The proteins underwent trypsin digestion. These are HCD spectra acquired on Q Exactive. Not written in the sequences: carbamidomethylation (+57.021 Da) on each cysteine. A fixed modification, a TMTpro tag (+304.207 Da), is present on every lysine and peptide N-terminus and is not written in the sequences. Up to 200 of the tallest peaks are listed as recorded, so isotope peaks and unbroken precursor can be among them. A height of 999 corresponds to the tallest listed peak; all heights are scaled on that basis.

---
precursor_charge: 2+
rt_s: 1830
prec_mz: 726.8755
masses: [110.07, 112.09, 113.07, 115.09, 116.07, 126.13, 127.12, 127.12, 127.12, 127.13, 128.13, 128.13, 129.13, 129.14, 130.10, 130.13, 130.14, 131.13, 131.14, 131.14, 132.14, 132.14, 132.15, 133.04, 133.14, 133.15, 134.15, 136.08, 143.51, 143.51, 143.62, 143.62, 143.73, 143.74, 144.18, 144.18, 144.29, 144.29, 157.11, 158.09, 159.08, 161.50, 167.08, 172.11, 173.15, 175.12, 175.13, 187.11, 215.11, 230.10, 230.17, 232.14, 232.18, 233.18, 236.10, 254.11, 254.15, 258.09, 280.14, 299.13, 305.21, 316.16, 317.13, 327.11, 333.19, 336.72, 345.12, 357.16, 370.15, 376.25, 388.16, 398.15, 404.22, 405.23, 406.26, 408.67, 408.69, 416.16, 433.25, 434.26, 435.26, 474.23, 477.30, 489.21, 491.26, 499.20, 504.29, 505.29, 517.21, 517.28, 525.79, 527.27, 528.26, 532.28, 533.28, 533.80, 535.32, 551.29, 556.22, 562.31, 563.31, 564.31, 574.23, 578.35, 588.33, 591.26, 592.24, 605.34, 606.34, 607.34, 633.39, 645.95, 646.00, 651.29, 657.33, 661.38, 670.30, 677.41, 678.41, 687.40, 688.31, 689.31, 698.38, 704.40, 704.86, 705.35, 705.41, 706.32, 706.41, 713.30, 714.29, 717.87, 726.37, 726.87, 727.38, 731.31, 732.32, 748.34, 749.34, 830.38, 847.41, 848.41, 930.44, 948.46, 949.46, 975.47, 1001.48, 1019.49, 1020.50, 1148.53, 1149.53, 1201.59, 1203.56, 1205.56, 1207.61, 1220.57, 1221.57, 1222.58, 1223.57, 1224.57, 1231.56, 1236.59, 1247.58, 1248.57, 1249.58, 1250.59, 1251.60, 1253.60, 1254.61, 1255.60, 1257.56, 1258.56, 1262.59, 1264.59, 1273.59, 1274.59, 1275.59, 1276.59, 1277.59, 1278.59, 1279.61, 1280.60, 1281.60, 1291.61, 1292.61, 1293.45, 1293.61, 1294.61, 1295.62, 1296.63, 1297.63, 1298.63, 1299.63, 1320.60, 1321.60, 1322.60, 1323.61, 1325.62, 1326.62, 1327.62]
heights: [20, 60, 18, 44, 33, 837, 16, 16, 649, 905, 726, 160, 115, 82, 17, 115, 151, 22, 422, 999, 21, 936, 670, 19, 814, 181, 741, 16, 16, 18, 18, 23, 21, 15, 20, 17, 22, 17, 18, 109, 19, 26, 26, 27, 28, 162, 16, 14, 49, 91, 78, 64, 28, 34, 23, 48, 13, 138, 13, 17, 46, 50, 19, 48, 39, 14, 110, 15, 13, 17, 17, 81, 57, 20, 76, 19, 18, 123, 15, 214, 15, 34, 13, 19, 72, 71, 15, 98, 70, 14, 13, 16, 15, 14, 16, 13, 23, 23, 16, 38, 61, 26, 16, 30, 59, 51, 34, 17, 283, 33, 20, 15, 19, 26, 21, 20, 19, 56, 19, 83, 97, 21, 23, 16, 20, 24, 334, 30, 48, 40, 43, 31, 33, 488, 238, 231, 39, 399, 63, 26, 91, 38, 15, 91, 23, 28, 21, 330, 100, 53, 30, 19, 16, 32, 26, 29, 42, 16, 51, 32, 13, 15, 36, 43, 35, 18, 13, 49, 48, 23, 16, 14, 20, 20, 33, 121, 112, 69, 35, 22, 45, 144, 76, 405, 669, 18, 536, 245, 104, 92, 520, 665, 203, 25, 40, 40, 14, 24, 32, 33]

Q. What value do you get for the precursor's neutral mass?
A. It comes to 1451.736 Da, via (m/z − 1.00728) × 2.

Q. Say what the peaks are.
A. 175.12: y1 +R | 232.14: y2 +G | 333.19: y3 +T | 404.22: y4 +A | 491.26: y5 +S | 651.29: y6 +C | 748.34: y7 +P | 847.41: y8 +V | 948.46: y9 +T | 1019.49: y10 +A | 434.26: b1 +E | 505.29: b2 +A | 606.34: b3 +T | 705.41: b4 +V | 157.11: y1-H2O | 158.09: y1-NH3 | 215.11: y2-NH3 | 316.16: y3-NH3 | 474.23: y5-NH3 | 731.31: y7-NH3 | 830.38: y8-NH3 | 930.44: y9-H2O | 1001.48: y10-H2O | 588.33: b3-H2O | 687.40: b4-H2O | 406.26: a1 | 477.30: a2 | 578.35: a3 | 677.41: a4 | 717.87: prec-H2O++ | 726.87: prec++ | 327.11: internal-PCS-H2O | 345.12: internal-PCS | 357.16: internal-VPC | 416.16: internal-PCSA | 517.21: internal-PCSAT | 574.23: internal-PCSATG | 112.09: immonium R-NH3 | 133.04: immonium C(cam) | 305.21: whole tag | 126.13: reporter | 127.12: reporter | 127.12: reporter | 127.13: reporter | 128.13: reporter | 128.13: reporter | 129.13: reporter | 129.14: reporter | 130.13: reporter | 130.14: reporter | 131.13: reporter | 131.14: reporter | 131.14: reporter | 132.14: reporter | 132.14: reporter | 132.15: reporter | 133.14: reporter | 133.15: reporter | 134.15: reporter | 405.23: y4 isotope | 435.26: b1 isotope | 607.34: b3 isotope | 678.41: a4 isotope | 706.41: b4 isotope | 727.38: prec++ isotope | 732.32: y7-NH3 isotope | 749.34: y7 isotope | 848.41: y8 isotope | 949.46: y9 isotope | 1020.50: y10 isotope

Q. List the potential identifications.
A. EATVPCSATGR (high, 99%)

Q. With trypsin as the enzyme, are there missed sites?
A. There are none.